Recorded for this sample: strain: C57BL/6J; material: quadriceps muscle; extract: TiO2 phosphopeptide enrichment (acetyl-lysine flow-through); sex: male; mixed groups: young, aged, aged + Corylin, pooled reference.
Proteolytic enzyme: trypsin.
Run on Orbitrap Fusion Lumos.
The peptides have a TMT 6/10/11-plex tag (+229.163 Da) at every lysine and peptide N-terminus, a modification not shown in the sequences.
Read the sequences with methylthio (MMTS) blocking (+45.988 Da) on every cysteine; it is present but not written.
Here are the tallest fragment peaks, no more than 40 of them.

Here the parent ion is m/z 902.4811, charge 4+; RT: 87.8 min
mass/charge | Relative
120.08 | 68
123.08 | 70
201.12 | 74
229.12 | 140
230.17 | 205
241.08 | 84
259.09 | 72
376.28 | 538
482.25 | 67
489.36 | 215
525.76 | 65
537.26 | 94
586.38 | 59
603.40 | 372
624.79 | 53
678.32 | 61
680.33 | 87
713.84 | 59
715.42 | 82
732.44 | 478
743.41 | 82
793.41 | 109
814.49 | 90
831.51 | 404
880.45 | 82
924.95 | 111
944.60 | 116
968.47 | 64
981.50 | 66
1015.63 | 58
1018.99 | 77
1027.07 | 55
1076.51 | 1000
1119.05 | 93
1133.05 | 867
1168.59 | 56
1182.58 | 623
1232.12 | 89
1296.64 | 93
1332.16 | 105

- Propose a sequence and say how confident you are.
  TLSCLSTSTDAASVVHSTDLVVEAIVENLK
Match confidence: 99%

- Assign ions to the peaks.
  201.12 → LS internal
229.12 → DL internal
230.17 → tag ion
376.28 → y1
489.36 → y2
586.38 → y3-NH3
603.40 → y3
680.33 → b4
715.42 → y4-NH3
732.44 → y4
793.41 → b5
814.49 → y5-NH3
831.51 → y5
880.45 → b6
924.95 → b16(2+)
944.60 → y6
968.47 → b17(2+)
981.50 → b7
1015.63 → y7
1018.99 → b18(2+)
1076.51 → b19(2+)
1133.05 → b20(2+)
1182.58 → b21(2+)
1232.12 → b22(2+)
1296.64 → b23(2+)
1332.16 → b24(2+)